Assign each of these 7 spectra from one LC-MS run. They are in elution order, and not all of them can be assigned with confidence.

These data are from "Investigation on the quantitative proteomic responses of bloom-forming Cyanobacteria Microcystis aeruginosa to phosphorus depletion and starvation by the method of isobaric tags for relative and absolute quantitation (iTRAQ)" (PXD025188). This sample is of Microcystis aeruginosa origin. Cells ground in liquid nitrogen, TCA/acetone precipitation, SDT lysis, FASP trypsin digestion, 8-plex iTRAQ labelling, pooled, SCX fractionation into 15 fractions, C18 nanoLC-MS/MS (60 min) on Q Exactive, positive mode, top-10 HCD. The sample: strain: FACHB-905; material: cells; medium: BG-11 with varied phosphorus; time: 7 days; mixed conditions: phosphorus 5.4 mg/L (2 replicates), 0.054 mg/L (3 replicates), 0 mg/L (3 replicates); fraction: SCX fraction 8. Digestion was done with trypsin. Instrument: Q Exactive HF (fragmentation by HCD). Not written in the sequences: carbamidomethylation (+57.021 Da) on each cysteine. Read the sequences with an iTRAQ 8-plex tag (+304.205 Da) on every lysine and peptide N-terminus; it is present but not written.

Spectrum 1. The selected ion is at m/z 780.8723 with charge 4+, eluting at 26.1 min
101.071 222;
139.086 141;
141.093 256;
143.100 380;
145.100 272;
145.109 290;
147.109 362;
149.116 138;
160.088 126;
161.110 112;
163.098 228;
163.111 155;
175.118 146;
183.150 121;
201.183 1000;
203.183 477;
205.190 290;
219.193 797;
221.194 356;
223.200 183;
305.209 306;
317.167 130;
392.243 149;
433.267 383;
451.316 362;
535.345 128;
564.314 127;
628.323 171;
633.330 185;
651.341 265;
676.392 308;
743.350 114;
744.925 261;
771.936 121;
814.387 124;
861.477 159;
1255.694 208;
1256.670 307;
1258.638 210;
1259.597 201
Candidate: QMSPLQQSQVM[+15.9949]CDLANHADTPICR (60%)
Peak annotations:
- 101.071: imm. Q
- 175.118: y1
- 305.209: cleaved tag
- 433.267: b1
- 564.314: b2
- 628.323: y5-H2O
- 633.330: b3-H2O
- 651.341: b3
- 743.350: y6-H2O
- 814.387: y7-H2O
- 861.477: b5

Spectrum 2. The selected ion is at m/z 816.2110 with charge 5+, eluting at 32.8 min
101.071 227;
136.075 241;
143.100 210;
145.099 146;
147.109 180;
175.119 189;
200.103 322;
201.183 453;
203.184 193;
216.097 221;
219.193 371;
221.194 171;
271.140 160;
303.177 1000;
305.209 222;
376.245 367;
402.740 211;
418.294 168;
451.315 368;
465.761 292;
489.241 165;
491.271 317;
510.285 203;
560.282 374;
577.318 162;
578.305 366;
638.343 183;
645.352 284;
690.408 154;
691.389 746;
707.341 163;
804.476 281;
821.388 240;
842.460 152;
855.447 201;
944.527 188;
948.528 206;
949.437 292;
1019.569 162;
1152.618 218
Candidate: AN[+0.9840]SLISGAAQAVYNKYPYTTQM[+15.9949]QGANFAADQR with an M+2 precursor (90%)
Peak annotations:
- 101.071: imm. Q
- 136.075: imm. Y
- 175.119: y1
- 200.103: AQ internal
- 216.097: SGA internal
- 271.140: AAQ internal
- 303.177: y2
- 305.209: cleaved tag
- 376.245: b1
- 489.241: y4
- 491.271: b2
- 560.282: y5
- 578.305: b3
- 691.389: b4
- 707.341: y6
- 804.476: b5
- 821.388: y7
- 948.528: b7
- 949.437: y9
- 1019.569: b8

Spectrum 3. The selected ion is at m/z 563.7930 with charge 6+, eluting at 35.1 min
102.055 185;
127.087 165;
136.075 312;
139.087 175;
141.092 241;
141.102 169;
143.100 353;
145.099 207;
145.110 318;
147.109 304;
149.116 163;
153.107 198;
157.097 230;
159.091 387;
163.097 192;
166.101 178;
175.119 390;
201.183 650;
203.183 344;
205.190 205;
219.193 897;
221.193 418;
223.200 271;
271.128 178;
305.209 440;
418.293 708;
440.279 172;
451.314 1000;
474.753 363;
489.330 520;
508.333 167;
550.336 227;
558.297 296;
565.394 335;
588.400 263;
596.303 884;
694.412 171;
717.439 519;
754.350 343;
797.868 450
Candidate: LAVELAQN[+0.9840]GASAVVGPSGGSDGWAYRPSAQR with an M+1 precursor (70%); or LAVELAQNGASAVVGPSGGSDGWAYRPSAQR with an M+2 precursor (20%)
Peak annotations (first sequence):
- 102.055: imm. E
- 136.075: imm. Y
- 159.091: imm. W
- 175.119: y1
- 305.209: cleaved tag
- 418.293: b1
- 474.753: y8(2+)
- 489.330: b2
- 558.297: y5
- 588.400: b3
- 596.303: y10(2+)
- 717.439: b4
- 754.350: y14(2+)
- 797.868: y15(2+)

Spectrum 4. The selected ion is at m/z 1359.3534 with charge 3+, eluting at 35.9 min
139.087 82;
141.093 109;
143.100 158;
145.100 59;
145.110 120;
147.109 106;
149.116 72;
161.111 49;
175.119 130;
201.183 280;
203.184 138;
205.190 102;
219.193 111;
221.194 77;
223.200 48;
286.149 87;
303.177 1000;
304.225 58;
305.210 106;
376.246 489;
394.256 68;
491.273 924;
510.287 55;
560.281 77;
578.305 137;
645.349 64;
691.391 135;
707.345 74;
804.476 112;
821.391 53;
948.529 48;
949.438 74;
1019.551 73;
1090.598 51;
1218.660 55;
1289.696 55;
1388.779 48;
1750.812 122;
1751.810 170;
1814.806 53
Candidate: AN[+0.9840]SLISGAAQAVYNKYPYTTQM[+15.9949]QGANFAADQR with an M+1 precursor (90%)
Peak annotations:
- 175.119: y1
- 286.149: y2-NH3
- 303.177: y2
- 305.210: cleaved tag
- 376.246: b1
- 491.273: b2
- 560.281: y5
- 578.305: b3
- 691.391: b4
- 707.345: y6
- 804.476: b5
- 821.391: y7
- 948.529: b7
- 949.438: y9
- 1019.551: b8
- 1090.598: b9
- 1218.660: b10
- 1289.696: b11
- 1388.779: b12
- 1750.812: y16-CH4SO
- 1751.810: y16-CH4SO M+1
- 1814.806: y16

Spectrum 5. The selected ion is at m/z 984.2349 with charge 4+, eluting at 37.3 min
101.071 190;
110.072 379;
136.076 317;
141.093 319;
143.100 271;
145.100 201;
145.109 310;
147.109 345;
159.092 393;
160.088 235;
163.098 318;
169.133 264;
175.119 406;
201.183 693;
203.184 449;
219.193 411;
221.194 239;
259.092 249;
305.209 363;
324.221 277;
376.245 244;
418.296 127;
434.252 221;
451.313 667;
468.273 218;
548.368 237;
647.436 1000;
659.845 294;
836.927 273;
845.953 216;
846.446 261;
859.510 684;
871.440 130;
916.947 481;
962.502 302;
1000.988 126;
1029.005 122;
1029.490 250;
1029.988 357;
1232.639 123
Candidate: AIQYVQ[+0.9840]SHPDEVCPAGWQEGDATMVPDPVK (45%); or AIQ[+0.9840]YVQSHPDEVCPAGWQEGDATMVPDPVK (40%)
Peak annotations (first sequence):
- 101.071: imm. Q
- 110.072: imm. H
- 136.076: imm. Y
- 159.092: imm. W
- 305.209: cleaved tag
- 324.221: y3(2+)
- 376.245: b1
- 451.313: y1
- 647.436: y3
- 836.927: b12(2+)
- 859.510: y5
- 916.947: b13(2+)
- 1000.988: b15(2+)
- 1029.490: b16(2+)
- 1029.988: b16(2+) M+1
- 1232.639: b8

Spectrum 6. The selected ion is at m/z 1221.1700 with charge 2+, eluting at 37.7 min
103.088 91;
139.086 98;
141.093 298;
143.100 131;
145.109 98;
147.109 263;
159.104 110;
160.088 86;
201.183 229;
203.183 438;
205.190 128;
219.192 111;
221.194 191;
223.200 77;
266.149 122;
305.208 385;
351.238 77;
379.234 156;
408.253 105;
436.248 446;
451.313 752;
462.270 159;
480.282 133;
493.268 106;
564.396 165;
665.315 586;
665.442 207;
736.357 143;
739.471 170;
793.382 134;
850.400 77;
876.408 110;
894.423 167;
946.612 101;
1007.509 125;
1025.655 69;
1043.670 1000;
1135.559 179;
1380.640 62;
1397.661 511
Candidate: MGGDAGTLQFDPPALTIK with an M+1 precursor (99%)
Peak annotations:
- 266.149: PPA internal
- 305.208: cleaved tag
- 408.253: a1
- 436.248: b1
- 451.313: y1
- 493.268: b2
- 564.396: y2
- 665.315: b4
- 665.442: y3
- 736.357: b5
- 793.382: b6
- 876.408: b7-H2O
- 894.423: b7
- 946.612: y6
- 1007.509: b8
- 1025.655: y7-H2O
- 1043.670: y7
- 1135.559: b9
- 1380.640: b11-NH3
- 1397.661: b11

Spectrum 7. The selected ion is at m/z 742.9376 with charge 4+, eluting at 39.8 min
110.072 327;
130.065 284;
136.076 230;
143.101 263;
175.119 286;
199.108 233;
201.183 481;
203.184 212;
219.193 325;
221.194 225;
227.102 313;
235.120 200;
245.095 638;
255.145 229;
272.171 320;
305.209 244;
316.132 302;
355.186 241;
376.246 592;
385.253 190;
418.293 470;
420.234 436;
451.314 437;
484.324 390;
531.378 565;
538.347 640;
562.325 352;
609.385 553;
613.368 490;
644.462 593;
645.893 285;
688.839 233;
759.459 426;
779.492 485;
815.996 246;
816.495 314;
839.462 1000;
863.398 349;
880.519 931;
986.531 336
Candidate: LIIPANINHLNLEPM[+15.9949]AIGIASK with an M+2 precursor (99%)
Peak annotations:
- 110.072: imm. H
- 305.209: cleaved tag
- 316.132: PM[+15.9949]A internal
- 418.293: b1
- 451.314: y1
- 531.378: b2
- 538.347: y2
- 609.385: y3
- 644.462: b3
- 645.893: b9(2+)
- 759.459: b11(2+)
- 779.492: y5
- 815.996: b12(2+)
- 816.495: b12(2+) M+1
- 880.519: b13(2+)